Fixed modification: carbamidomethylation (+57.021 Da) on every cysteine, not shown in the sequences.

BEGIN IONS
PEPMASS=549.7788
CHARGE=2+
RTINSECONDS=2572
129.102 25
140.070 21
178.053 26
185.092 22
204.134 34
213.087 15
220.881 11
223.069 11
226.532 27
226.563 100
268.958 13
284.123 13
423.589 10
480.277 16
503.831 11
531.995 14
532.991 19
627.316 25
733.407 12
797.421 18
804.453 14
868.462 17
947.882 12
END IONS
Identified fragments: 204.134 y2, 480.277 y4, 627.316 y5, 797.421 y7, 868.462 y8, 129.102 y1-H2O, 213.087 b2-H2O, 284.123 b3-H2O
Putative peptide: ETAGIM[+15.9949]LYGK
Conf.: near certain, 99%
Modified residues: oxidation on M6
Calculated monoisotopic mass: 1097.5427 Da
Intensity explained: 34%
Bonds covered: 5 of 9
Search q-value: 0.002
Taxon: Fervidobacterium changbaicum
Measured neutral mass: 1097.543 Da
Peptide ends: one end was not made by the enzyme

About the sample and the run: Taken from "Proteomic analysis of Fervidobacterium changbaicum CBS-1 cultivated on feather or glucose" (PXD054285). The biological source of the sample is Fervidobacterium changbaicum. Conditions of this sample: strain: CBS-1; genome: CP026721. Proteins were subjected to digestion with trypsin. The mass spectrometer was Orbitrap Exploris 480.